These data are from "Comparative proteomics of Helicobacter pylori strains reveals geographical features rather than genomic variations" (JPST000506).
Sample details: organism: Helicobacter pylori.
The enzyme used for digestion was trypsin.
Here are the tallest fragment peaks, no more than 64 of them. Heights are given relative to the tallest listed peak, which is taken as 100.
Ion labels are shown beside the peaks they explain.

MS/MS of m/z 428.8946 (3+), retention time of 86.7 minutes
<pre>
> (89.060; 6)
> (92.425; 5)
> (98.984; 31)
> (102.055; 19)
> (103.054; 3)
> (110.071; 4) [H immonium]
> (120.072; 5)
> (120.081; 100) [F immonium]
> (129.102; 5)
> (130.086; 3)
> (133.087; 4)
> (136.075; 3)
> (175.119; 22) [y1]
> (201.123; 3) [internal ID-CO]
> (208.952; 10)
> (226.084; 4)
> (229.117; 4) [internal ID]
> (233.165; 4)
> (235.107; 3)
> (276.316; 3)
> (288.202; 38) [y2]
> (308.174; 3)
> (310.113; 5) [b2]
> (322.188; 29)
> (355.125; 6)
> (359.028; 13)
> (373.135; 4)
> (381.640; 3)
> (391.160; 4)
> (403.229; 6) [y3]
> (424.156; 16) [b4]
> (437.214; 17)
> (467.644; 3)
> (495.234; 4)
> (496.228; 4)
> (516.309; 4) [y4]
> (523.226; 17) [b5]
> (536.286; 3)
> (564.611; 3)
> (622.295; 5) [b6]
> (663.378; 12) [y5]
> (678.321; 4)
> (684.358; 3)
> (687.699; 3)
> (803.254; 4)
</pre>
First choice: (cam)-DHGGVVFIDLR [50%] / DH(cam)GGVVFIDLR [20%]